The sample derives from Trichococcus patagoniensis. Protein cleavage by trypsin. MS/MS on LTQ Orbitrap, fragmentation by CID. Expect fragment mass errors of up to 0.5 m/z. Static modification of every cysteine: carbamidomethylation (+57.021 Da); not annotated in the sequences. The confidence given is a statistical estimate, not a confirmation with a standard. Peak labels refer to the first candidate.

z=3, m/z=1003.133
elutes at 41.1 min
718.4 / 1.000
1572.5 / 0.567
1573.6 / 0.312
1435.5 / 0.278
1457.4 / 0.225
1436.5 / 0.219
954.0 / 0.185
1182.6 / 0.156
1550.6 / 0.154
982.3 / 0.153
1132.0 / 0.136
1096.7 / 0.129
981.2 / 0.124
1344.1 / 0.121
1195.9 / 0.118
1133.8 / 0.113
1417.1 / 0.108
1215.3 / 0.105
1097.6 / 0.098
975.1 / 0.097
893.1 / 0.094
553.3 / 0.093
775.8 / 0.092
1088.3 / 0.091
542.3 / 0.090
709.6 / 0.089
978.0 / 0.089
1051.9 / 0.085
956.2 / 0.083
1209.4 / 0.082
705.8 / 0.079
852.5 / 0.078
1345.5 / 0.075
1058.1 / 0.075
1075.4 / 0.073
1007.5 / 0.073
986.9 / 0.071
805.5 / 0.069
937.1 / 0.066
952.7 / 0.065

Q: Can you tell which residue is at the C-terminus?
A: Arginine, R.

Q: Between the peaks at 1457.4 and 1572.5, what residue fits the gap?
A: The difference is 115.1, which corresponds to aspartate (D), residue mass 115.0.

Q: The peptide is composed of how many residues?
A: It contains 25 residues.

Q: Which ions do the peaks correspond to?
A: 718.4 (y11^2+) | 1572.5 (b14) | 1573.6 (b14 isotope) | 1435.5 (y11) | 1457.4 (b13) | 1436.5 (y11 isotope) | 1550.6 (y12) | 1132.0 (y18^2+) | 981.2 (y7) | 1195.9 (y19^2+) | 1417.1 (b24^2+) | 1215.3 (b11) | 775.8 (y12^2+) | 1088.3 (y17^2+) | 542.3 (y4) | 956.2 (b17^2+) | 1209.4 (y9) | 852.5 (y6)

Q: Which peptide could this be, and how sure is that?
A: {"MAETALKSYGYELDPELDEFYTEHR": "99%"}

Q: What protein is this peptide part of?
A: Formate acetyltransferase (C8U37_10680, A0A2T5IM95), residues 111 to 135.

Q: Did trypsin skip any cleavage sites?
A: Yes, 1: after K7.